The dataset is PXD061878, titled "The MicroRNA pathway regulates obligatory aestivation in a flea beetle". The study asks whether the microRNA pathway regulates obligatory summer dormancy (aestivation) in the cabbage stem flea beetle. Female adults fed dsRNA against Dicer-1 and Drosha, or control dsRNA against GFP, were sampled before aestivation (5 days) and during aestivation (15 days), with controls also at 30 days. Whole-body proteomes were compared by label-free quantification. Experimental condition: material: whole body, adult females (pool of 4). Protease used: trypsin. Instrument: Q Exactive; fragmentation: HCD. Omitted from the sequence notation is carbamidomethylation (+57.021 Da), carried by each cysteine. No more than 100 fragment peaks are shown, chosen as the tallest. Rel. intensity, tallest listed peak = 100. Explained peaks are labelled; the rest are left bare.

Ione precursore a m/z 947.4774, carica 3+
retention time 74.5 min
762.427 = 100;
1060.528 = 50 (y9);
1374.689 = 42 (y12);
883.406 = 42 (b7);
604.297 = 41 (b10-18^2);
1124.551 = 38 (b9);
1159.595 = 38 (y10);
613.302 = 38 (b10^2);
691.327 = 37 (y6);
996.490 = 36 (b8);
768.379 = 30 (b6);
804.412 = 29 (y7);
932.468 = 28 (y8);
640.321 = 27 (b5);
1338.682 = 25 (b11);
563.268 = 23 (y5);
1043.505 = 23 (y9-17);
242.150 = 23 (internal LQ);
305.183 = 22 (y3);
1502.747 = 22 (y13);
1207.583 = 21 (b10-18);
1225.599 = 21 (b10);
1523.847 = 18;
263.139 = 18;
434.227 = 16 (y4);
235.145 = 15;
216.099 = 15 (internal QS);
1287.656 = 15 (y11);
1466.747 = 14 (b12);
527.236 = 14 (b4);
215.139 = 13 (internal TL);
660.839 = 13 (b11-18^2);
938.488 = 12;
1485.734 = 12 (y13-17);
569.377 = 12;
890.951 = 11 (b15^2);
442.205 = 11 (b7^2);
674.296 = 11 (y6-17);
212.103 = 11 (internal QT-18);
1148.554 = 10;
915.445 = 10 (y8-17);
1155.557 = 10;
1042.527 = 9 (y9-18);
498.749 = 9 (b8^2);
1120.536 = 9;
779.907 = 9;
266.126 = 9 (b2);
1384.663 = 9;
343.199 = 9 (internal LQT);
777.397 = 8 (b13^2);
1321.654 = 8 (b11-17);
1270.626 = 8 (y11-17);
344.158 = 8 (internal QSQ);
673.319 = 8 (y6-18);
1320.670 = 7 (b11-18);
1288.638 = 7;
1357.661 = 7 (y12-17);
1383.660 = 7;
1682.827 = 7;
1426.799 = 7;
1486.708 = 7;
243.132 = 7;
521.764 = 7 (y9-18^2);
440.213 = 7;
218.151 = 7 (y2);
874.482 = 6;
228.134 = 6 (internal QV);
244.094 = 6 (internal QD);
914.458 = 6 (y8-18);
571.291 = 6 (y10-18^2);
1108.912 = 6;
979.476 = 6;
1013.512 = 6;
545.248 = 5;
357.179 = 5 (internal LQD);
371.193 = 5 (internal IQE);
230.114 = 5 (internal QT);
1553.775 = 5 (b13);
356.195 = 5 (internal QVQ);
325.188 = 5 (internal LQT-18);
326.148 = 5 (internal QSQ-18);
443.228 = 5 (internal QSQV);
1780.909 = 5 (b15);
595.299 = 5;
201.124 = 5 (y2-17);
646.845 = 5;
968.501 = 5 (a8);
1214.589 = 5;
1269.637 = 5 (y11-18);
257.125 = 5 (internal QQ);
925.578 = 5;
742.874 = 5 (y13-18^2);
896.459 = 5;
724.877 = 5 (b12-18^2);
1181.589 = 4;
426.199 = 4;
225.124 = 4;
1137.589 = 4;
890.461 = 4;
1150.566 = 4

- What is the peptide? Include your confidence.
  HQNFLQDLQTLQSQVQQIQEESAK
Conf.: 99%

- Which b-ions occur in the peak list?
  b2, b4, b5, b6, b7, b8, b9, b10, b11, b12, b13 and b15.

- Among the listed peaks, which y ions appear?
  y2, y3, y4, y5, y6, y7, y8, y9, y10, y11, y12 and y13.

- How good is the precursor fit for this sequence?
  The deviation from the calculated m/z of 947.4773 is +0.1 ppm.